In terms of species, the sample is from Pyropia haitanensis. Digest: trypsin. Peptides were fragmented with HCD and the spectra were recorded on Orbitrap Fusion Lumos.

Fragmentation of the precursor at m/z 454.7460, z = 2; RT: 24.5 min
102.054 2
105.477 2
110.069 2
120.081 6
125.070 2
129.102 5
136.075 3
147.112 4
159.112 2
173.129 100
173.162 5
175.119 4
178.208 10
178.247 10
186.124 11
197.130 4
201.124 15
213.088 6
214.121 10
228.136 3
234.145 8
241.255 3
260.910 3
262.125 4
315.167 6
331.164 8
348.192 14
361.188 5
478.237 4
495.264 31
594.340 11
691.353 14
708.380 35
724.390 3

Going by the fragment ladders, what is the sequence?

The precursor, m/z 454.7460 with charge state 2+, has neutral mass 907.477 Da.

From a start of water plus a proton (19.018), the y ions read from the C-terminal end:
y1 147.112: +128.094 = K
y2 234.145: +87.033 = S
y3 348.192: +114.047 = N
y4 495.264: +147.072 = F
y6 708.380: +213.116 = maybe G + R, or N + V; order not shown
Last y -> MH+ (whole peptide): 200.10 = maybe L/I + S, or T + V; order not shown

b series, N-terminal end first, starting from the mass of a proton (1.007):
b2 201.124: +200.117 = maybe L/I + S, or T + V; order not shown
b3 315.167: +114.043 = N

Between the cleavages of b 315.167 and y 495.264, by the precursor mass: 99.06 = V

What the steps support is [200.117 Da]NVFNSK; they leave the rest open.

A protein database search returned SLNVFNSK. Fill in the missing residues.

200.117 Da is SL, whose residues add up to 200.116.
Its calculated mass is 907.476 Da, and the precursor gives 907.477.

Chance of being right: 99%
Marked peaks:
y(1): 147.112
y(2): 234.145
y(3): 348.192
y(4): 495.264
y(6): 708.380
b(2): 201.124
b(3): 315.167
y(1)-H2O: 129.102
y(3)-NH3: 331.164
y(4)-NH3: 478.237
y(6)-NH3: 691.353
a(2): 173.129
int(NV-CO): 186.124
int(NV): 214.121
int(LN): 228.136
int(NVF): 361.188
immonium F: 120.081